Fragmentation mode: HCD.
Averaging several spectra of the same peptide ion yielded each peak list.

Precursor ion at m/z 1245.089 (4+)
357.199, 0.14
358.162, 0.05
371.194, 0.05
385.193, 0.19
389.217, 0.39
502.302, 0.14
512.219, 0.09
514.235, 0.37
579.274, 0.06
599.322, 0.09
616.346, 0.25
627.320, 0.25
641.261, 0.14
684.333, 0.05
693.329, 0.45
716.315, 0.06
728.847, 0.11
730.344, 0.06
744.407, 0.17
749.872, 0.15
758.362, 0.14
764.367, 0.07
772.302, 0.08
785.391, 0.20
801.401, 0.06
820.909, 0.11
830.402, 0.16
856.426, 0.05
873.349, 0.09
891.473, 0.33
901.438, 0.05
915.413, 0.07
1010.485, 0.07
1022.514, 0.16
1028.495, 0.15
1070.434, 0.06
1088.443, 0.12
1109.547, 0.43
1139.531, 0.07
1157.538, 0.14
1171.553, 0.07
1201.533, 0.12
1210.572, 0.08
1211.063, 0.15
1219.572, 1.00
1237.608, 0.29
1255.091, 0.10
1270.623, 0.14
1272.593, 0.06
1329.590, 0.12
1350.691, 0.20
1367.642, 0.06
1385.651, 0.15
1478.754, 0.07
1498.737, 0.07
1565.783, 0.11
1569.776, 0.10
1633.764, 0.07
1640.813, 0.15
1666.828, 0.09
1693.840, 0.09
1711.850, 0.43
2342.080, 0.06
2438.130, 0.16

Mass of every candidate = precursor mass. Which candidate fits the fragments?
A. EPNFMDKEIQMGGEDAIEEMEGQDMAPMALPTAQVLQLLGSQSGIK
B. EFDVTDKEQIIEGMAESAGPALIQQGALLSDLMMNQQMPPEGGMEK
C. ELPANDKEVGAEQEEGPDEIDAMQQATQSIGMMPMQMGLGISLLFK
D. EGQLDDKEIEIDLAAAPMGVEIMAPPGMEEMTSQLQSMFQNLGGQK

Option D: EGQLDDKEIEIDLAAAPMGVEIMAPPGMEEMTSQLQSMFQNLGGQK.

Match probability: 99%
Peak assignments: 389.217 y4; 502.302 y5; 616.346 y6; 744.407 y7; 891.473 y8; 1022.514 y9; 1109.547 y10; 1237.608 y11; 1350.691 y12; 1478.754 y13; 1565.783 y14; 1666.828 y15; 2438.130 y22; 1219.572 y22++; 1255.091 y23++; 1633.764 y30++; 915.413 b8; 1028.495 b9; 1157.538 b10; 579.274 b10++; 1270.623 b11; 1385.651 b12; 693.329 b12++; 1498.737 b13; 749.872 b13++; 1569.776 b14; 785.391 b14++; 1640.813 b15; 820.909 b15++; 1711.850 b16; 856.426 b16++; 599.322 y6-NH3; 1210.572 y22-H2O++; 1211.063 y22-NH3++; 1010.485 b9-H2O; 1139.531 b10-H2O; 1693.840 b16-H2O; 358.162 int EID; 371.194 int DLAA; 385.193 int PMGV; 512.219 int PPGME; 514.235 int PMGVE; 627.320 int PMGVEI; 641.261 int PPGMEE